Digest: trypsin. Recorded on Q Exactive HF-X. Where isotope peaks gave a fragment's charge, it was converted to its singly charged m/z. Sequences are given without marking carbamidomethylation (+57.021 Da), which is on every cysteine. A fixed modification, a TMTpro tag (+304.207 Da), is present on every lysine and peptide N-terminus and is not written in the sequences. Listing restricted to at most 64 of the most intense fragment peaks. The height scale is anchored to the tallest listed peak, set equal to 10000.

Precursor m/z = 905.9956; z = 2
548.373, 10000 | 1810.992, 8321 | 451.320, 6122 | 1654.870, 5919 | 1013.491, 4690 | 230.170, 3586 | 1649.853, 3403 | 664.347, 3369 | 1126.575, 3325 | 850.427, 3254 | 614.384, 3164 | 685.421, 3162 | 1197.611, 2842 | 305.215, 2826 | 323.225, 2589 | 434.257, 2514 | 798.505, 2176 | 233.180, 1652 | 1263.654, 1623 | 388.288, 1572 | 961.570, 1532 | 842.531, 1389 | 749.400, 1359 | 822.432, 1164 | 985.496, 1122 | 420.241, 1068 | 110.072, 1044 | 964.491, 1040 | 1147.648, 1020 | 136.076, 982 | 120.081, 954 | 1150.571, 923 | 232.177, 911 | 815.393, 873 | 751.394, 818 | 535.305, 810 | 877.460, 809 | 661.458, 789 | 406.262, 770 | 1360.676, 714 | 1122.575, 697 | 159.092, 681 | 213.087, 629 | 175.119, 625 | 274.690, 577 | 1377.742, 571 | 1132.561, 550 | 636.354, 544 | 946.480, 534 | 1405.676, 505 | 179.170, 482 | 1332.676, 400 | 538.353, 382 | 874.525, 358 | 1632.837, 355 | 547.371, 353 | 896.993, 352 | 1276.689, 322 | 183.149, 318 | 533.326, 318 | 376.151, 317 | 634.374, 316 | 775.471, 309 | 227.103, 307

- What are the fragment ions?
  136.076 → immonium Y
159.092 → immonium W
305.215 → whole tag
406.262 → a1
434.257 → b1
451.320 → y1
535.305 → b2
614.384 → y2
636.354 → a3
664.347 → b3
685.421 → y3
798.505 → y4
822.432 → a4
850.427 → b4
896.993 → p-H2O++
961.570 → y5
985.496 → a5
1013.491 → b5
1126.575 → b6
1147.648 → y6
1197.611 → b7
1276.689 → y7
1332.676 → a8
1360.676 → b8
1377.742 → y8
1810.992 → p

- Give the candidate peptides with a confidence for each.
  #1 ETEWYLAYK - very strong, 99%